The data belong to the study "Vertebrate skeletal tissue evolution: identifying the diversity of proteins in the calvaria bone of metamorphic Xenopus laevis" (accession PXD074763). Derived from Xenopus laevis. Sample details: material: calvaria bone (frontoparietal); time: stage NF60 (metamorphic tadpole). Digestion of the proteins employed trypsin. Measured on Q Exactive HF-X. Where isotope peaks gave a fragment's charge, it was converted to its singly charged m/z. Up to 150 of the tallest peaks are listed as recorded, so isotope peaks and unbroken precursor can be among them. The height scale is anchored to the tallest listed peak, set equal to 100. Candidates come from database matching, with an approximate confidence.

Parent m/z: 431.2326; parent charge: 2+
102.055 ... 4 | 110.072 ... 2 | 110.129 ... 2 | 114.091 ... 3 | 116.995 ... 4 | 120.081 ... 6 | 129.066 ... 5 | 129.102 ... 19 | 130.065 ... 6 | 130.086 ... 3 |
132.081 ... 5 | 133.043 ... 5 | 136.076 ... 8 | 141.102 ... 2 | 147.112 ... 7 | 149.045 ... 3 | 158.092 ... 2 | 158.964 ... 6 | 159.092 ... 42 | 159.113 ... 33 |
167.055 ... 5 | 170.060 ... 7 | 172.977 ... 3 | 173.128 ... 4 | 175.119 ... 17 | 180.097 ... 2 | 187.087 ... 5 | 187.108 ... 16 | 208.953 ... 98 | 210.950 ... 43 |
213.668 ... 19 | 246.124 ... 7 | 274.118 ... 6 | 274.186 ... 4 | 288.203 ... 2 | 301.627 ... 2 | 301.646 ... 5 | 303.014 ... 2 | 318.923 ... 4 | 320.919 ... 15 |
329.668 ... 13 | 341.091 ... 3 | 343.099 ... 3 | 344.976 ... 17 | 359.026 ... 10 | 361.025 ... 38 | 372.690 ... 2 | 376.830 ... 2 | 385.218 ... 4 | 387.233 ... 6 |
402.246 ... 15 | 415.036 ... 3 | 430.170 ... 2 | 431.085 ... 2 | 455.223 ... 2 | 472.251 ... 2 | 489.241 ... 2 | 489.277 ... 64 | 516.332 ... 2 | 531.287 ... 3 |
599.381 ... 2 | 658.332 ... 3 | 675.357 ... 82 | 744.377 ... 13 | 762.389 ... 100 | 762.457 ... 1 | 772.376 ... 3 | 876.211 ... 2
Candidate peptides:
- VSWSNLR, probability 0.99
Molecular formula: C38H60N12O11
Calculated mass: 860.4505 Da
Precursor mass error: +0.2 ppm
Backbone bonds with an ion: 6 of 6
Peptide ends: one end was not made by the enzyme
Peaks accounted for: y1+ (175.119), y2+ (288.203), y3+ (402.246), y4+ (489.277), y5+ (675.357), y6+ (762.389), b2+ (187.108), y1-NH3+ (158.092), y3-NH3+ (385.218), y4-NH3+ (472.251), y5-NH3+ (658.332), y5-NH3++ (329.668), y6-H2O+ (744.377), y6-H2O++ (372.690), a2+ (159.113), internal SW-CO (246.124), internal SW (274.118), imm(W) (159.092)